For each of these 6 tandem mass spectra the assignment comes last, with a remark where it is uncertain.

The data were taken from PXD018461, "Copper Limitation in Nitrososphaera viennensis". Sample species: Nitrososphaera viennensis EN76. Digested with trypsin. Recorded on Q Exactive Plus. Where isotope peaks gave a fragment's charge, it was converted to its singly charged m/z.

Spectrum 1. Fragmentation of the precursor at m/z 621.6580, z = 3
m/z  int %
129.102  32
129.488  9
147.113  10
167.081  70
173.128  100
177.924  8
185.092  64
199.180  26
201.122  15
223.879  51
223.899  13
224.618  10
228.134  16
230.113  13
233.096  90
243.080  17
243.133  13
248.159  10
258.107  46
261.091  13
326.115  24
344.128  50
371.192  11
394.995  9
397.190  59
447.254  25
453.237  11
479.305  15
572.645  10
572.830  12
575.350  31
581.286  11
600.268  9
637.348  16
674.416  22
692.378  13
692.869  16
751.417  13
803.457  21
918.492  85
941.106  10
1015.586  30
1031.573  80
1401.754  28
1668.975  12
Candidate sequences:
#1 EMTVQELIDEVKAQTK isolated at M+1 | confident, 99%
Peak annotations: 129.102 (y1-H2O); 147.113 (y1); 173.128 (int(TV-CO)); 201.122 (int(TV)); 228.134 (int(VQ)); 230.113 (int(QT)); 233.096 (a2); 243.080 (b2-H2O); 243.133 (int(EL)); 248.159 (y2); 258.107 (int(QE)); 261.091 (b2); 344.128 (b3-H2O); 371.192 (int(QEL)); 447.254 (y4); 572.830 (y10++); 575.350 (y5); 637.348 (y11++); 674.416 (y6); 692.378 (y12-H2O++); 692.869 (y12-NH3++); 803.457 (y7); 918.492 (y8); 1031.573 (y9); 1401.754 (y12)

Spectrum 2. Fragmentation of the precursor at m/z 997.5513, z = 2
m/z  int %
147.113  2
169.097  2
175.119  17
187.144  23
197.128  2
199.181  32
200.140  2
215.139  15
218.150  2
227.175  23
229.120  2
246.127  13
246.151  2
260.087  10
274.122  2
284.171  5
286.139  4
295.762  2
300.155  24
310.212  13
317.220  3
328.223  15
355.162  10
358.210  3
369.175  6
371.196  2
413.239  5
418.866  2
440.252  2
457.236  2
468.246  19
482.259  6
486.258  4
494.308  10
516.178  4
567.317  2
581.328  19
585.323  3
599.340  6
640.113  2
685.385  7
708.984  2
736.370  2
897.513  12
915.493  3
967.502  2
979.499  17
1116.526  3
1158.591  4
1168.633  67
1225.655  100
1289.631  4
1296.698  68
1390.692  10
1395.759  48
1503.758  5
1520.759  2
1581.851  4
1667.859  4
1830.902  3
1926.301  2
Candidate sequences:
#1 ADIISVVAGPSSPELAAGIAR | probable, 90%
Peak annotations: 175.119 (y1); 199.181 (int(II-CO)); 227.175 (int(II)); 229.120 (int(DI)); 300.155 (b3); 369.175 (int(PSSP)); 413.239 (b4); 482.259 (b5-H2O); 581.328 (b6-H2O); 599.340 (b6); 897.513 (y9); 1168.633 (y12); 1225.655 (y13); 1296.698 (y14); 1395.759 (y15); 1581.851 (y17)

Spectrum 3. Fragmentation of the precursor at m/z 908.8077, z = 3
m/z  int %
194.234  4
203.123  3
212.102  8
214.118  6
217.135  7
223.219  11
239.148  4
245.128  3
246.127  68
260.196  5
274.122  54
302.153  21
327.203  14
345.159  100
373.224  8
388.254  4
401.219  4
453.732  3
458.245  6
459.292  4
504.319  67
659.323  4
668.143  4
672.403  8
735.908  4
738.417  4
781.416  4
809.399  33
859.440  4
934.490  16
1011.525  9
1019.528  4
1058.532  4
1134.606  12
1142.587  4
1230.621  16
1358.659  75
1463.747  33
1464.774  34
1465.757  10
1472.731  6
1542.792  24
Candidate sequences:
#1 IGMVFQKPNPFPTMSIFDNVAAGLK isolated at M+2 | probable, 85%
Peak annotations: 260.196 (y2); 302.153 (b3); 373.224 (a4); 388.254 (y4); 401.219 (b4); 459.292 (y5); 659.323 (b6-NH3); 672.403 (y7); 934.490 (y9); 1134.606 (y11); 1463.747 (y14)

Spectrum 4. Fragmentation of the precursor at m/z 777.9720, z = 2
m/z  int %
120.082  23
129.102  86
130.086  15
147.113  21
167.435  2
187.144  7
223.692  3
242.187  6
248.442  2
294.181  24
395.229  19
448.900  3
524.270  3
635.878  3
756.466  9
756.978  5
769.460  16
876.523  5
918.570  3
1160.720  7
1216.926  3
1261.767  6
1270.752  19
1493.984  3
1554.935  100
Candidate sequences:
#1 (carb)-IKPVRPLAIETFK | probable, 90%
Peak annotations: 120.082 (immonium F); 129.102 (a1); 130.086 (y1-NH3); 147.113 (y1); 294.181 (y2); 395.229 (y3); 524.270 (y4); 635.878 (y11++); 769.460 (prec-NH3++); 1160.720 (b10); 1261.767 (b11); 1270.752 (y11); 1554.935 (prec)

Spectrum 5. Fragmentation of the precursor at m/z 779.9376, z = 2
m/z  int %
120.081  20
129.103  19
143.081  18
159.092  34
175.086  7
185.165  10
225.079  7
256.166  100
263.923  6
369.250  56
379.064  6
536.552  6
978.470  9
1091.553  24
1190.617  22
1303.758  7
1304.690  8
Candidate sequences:
#1 (carb)-VLLVLDAEATDKTK | possible, 40%
Peak annotations: 129.103 (y1-H2O); 143.081 (b1); 256.166 (b2); 369.250 (b3); 978.470 (y9); 1091.553 (y10); 1190.617 (y11)

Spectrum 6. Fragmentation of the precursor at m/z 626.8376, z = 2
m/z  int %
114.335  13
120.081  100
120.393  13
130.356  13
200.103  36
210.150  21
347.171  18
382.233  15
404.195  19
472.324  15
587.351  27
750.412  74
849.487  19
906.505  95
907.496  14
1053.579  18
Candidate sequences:
#1 (carb)-GVFGVYDIIAR | probable, 90%
Peak annotations: 120.081 (immonium F); 200.103 (b2); 347.171 (b3); 404.195 (b4); 472.324 (y4); 587.351 (y5); 750.412 (y6); 849.487 (y7); 906.505 (y8); 1053.579 (y9)